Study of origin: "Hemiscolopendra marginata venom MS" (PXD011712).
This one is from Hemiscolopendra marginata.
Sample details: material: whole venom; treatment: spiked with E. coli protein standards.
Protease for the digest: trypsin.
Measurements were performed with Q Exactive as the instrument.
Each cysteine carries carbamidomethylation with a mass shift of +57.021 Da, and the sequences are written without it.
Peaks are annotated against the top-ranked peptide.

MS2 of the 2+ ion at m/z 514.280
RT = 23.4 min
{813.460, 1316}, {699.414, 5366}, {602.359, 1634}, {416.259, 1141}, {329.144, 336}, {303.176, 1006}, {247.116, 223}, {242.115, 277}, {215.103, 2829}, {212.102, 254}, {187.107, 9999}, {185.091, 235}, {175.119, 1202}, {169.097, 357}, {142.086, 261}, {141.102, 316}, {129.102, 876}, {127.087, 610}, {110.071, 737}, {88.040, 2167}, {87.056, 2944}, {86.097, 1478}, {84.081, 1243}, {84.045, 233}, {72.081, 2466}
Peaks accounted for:
175.119: y1 +R
303.176: y2 +Q
416.259: y3 +L
602.359: y5 +SV
699.414: y6 +P
813.460: y7 +N
215.103: b2 +DV
329.144: b3 +N
88.040: a1
187.107: a2
185.091: int(PS)
212.102: int(NP)
72.081: Imm-V
84.045: Imm-Q-NH3
86.097: Imm-L/I
87.056: Imm-N
Possible sequences: {"DVNPSVLQR": 0.99}
PTMs: none
Calculated mass: 1026.5458 Da
Share of listed intensity explained: 88%
Backbone bonds with an ion: 6 of 8
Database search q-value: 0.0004
From protein: Cysteine-rich venom protein (A0A646QDZ6)
Precursor neutral mass: 1026.545 Da